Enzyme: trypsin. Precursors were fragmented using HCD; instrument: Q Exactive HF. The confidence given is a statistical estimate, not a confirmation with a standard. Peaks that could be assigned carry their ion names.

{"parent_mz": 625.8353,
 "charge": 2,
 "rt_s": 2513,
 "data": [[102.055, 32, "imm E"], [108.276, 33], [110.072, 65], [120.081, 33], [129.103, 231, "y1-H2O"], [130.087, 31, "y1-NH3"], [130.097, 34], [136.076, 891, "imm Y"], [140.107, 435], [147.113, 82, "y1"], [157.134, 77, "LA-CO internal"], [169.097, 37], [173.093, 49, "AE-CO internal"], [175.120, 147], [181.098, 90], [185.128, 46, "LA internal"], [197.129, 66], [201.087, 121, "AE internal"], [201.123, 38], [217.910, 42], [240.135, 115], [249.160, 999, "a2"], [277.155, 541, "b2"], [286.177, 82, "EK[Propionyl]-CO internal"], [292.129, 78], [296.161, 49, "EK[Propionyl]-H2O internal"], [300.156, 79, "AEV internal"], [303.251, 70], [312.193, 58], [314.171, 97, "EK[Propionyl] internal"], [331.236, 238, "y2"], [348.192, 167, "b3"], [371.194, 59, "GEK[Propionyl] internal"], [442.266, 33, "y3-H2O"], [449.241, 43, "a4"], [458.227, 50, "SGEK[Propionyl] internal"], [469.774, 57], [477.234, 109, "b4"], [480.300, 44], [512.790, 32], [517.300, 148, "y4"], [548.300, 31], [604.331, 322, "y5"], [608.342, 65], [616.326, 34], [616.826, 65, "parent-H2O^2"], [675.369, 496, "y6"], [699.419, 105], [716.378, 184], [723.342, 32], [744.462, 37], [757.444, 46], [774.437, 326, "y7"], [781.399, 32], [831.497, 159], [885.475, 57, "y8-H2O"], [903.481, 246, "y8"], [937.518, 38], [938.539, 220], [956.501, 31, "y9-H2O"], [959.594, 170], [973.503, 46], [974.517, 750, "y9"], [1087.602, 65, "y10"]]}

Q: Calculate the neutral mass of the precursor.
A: 1249.656 Da, i.e. (m/z − 1.00728) × 2.

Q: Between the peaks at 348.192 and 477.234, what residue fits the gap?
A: The peaks are 129.042 apart, matching glutamate (E) with residue mass 129.043.

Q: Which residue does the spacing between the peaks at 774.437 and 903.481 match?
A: Delta = 129.044; match: glutamate (E) (residue mass 129.043).

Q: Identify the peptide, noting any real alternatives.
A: YLAEVASGEK[Propionyl]K (90%)

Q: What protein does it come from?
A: 14-3-3 protein eta (YWHAH, Q04917), residues 133 to 143.